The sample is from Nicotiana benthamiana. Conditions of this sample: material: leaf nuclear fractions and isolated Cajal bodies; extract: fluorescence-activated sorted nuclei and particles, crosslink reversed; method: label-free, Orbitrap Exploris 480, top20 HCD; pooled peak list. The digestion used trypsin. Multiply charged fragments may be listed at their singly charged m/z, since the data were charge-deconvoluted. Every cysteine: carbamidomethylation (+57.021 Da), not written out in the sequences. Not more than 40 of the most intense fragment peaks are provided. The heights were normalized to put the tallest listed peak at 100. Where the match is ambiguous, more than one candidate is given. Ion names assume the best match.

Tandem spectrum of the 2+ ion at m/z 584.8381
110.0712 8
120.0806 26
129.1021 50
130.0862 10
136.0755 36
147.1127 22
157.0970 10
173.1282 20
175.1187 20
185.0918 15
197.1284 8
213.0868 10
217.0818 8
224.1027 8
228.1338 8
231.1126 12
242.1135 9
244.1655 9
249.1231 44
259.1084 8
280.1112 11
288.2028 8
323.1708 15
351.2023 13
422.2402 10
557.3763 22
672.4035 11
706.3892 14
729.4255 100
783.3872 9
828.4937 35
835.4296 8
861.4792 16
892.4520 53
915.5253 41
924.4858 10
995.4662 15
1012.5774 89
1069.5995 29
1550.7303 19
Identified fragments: a2 at 129.1021, b2 at 157.0970, y1 at 175.1187, internal-PS at 185.0918, internal-GPS-H2O at 224.1027, internal-GPS at 242.1135, y2 at 288.2028, b4-H2O at 323.1708, b5-H2O at 422.2402, y5 at 557.3763, y6 at 672.4035, y7 at 729.4255, y8 at 828.4937, y9 at 915.5253, y10 at 1012.5774, y11 at 1069.5995
Peptide call: VGPSVGDGVIIR
Confidence: very strong
Modified residues: none
Formula: C51H89N15O16
Monoisotopic mass: 1167.6612 Da
Mass error: +0.4 ppm
Explained intensity: 54%
Bonds covered: 9 of 11
Neutral mass: 1167.662 Da
Order taken from the database: G8-I10